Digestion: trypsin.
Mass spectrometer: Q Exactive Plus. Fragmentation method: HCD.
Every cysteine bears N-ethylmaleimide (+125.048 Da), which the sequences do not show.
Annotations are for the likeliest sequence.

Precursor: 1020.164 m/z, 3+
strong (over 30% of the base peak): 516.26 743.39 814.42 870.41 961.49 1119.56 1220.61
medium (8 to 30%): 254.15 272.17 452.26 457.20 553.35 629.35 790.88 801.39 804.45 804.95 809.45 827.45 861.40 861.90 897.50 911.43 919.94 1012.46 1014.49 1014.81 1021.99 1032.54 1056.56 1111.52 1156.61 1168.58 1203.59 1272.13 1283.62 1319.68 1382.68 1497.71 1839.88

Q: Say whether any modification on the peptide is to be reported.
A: Yes. Reportable: oxidation on M26.

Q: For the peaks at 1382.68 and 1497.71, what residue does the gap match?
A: A residue mass of 115.03, that of aspartate (D), matches the observed gap of 115.03.

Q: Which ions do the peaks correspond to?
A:
254.15	b(3)-18
272.17	y(2)
452.26	y(4)-64
457.20	int. VDNQ
516.26	y(4)
629.35	y(5)
743.39	y(6)
814.42	y(7)
861.40	b(16)-18^2+
861.90	b(16)-17^2+
870.41	b(16)^2+
897.50	y(8)-64
911.43	b(17)-17^2+
919.94	b(17)^2+
961.49	y(8)
1014.49	parent-17^3+
1032.54	y(9)
1119.56	y(10)
1156.61	y(11)-64
1203.59	y(11)-17
1220.61	y(11)
1272.13	b(24)^2+
1283.62	b(12)
1319.68	y(12)
1382.68	b(13)
1497.71	b(14)

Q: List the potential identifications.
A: VTAPAKDLENEDVDNQVTSAFANLPM[+15.9949]PR
Certainty: very high, 99%
Alternatives: nothing close

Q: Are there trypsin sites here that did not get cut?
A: The number of missed sites is 1: after K6.